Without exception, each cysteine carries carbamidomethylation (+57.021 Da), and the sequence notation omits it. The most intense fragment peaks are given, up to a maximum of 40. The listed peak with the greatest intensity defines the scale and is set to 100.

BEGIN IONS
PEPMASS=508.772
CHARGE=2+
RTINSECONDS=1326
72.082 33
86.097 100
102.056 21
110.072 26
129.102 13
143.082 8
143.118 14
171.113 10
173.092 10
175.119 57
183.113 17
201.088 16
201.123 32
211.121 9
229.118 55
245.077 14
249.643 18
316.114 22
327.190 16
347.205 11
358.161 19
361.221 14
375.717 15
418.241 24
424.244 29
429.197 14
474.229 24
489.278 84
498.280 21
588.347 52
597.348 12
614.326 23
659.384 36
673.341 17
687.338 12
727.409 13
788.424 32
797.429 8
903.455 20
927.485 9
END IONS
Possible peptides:
- LDEAVAATAR - secure
Backbone bonds with an ion: 8 of 9
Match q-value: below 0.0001
Species: Frankia alni
Order not fixed by the main ion series: T8-A9
Peak identities: imm(V) (72.082); imm(L/I) (86.097); imm(E) (102.056); AA internal (143.082); AV-CO internal (143.118); AV internal (171.113); AT internal (173.092); y1 (175.119); EA internal (201.088); a2 (201.123); b2 (229.118); DE internal (245.077); DEA internal (316.114); y3 (347.205); b3 (358.161); y4 (418.241); b4 (429.197); y5 (489.278); y6 (588.347); y7 (659.384); y8 (788.424); y9 (903.455)

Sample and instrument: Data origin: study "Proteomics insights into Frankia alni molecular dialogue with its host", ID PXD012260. The sample originates from Frankia alni ACN14a. Sample conditions: strain: ACN14a. Peptides were generated by digestion with trypsin. Instrument of acquisition: Q Exactive.